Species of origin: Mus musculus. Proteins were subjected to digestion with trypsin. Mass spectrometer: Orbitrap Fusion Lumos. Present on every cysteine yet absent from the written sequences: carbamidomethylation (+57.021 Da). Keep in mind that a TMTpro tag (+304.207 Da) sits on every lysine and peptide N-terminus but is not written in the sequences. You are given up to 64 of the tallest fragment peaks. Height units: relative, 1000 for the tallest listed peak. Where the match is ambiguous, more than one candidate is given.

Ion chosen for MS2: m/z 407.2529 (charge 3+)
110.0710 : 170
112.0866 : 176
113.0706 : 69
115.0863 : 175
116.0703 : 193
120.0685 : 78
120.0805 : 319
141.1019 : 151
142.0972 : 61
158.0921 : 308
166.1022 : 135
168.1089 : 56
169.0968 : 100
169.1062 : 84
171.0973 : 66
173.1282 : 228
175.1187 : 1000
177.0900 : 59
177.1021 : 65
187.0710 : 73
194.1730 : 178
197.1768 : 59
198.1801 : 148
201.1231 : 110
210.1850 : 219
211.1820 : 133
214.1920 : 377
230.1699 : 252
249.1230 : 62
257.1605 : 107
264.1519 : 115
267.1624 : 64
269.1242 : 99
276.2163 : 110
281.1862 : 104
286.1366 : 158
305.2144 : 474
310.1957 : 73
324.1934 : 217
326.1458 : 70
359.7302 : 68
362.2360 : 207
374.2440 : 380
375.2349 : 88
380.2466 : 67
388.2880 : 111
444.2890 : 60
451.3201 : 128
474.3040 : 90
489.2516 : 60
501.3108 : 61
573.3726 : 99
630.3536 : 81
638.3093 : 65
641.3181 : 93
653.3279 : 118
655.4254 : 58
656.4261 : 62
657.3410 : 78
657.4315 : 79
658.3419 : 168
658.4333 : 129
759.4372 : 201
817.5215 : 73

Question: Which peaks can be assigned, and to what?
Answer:
  175.1187 y1 +R
  375.2349 y3 +TV
  474.3040 y4 +V
  573.3726 y5 +V
  759.4372 y7 +GE
  324.1934 b3(2+) +RGE
  158.0921 y1-NH3
  257.1605 y2-NH3
  501.3108 b2-NH3
  630.3536 b3-NH3
  112.0866 imm. R-NH3
  305.2144 cleaved tag

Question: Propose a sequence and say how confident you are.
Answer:
- RGEVVTVR	very strong

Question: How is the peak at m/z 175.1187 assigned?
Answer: The annotation at m/z 175.1187 is y1, which stands for the last residue (R), charge 1+.

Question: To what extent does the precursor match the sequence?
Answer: Calculated m/z: 407.2529; error: 0.0 ppm.

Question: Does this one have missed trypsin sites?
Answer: Missed sites: 1, after R1.